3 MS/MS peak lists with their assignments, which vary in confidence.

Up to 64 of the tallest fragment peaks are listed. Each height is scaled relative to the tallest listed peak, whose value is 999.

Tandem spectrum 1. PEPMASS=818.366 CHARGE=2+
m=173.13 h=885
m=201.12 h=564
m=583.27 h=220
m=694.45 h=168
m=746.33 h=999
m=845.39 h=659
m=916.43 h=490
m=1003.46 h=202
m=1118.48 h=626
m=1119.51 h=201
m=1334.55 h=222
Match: SLTSEDSAVYYC[+57.0215]AR[+14.0157]
Estimated confidence: probable, 85%
Chemical formula: C69H106N18O26S | Monoisotopic mass: 1634.7246 Da | Matched intensity: 93%
Identified fragments: y4 583.27, y5 746.33, y6 845.39, y7 916.43, y8 1003.46, y9 1118.48, y11 1334.55, b2 201.12, a2 173.13

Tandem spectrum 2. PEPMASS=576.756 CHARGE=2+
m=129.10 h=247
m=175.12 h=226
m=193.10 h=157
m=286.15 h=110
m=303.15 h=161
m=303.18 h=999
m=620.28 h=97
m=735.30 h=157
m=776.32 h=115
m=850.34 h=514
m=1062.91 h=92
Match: [+57.0215]-YRQDDDQR
Estimated confidence: possible, 55%
Competing matches: YRQD[+57.0215]DDQR (unlikely, 10%)
Localization is not certain.
Identified fragments, assuming the first: y1 175.12, y2 303.18, y6 776.32, b4 620.28, b5 735.30, b6 850.34, y2-NH3 286.15, a1 193.10

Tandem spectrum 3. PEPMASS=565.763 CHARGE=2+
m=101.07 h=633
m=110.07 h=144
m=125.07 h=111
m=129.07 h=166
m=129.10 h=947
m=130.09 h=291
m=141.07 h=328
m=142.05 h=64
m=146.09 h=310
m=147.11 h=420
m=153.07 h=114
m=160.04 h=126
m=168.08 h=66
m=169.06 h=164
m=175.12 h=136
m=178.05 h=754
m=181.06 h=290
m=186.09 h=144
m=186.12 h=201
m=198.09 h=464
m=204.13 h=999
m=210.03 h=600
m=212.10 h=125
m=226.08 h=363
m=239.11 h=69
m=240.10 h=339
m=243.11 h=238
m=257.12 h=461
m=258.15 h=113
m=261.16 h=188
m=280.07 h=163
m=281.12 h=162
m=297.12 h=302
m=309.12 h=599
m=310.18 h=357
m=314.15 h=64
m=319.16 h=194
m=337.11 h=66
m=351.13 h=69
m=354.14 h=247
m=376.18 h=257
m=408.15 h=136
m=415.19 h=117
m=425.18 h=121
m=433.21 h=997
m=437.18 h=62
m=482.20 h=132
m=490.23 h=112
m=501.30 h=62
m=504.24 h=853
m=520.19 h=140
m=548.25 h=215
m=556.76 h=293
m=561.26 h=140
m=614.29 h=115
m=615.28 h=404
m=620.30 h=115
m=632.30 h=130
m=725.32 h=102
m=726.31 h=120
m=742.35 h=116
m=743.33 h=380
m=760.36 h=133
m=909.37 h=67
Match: [+57.0215]-QGQQQAGGDGK
Estimated confidence: likely, 65%
Identified fragments: y1 147.11, y2 204.13, y3 319.16, y4 376.18, y5 433.21, y6 504.24, y7 632.30, y8 760.36, b1 186.09, b2 243.11, y1-H2O 129.10, y1-NH3 130.09, y2-H2O 186.12, y5-H2O 415.19, y7-H2O 614.29, y7-NH3 615.28, y8-H2O 742.35, y8-NH3 743.33, b2-NH3 226.08, b3-NH3 354.14, b4-NH3 482.20, parent-H2O 2+ 556.76, internal AG 129.07, internal QQ 257.12, internal GQQ 314.15, immonium Q 101.07

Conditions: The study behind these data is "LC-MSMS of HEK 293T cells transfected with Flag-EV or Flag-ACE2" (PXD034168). The sample under study is from Homo sapiens. Conditions of this sample: strain: HEK293T; material: cell lysate; genotype: Flag-ACE2 overexpression; treatment: bait: Flag-ACE2; extract: anti-FLAG M2 immunoprecipitation, whole gel lane. Proteins were digested with trypsin. Acquisition details: instrument Q Exactive HF, fragmentation HCD.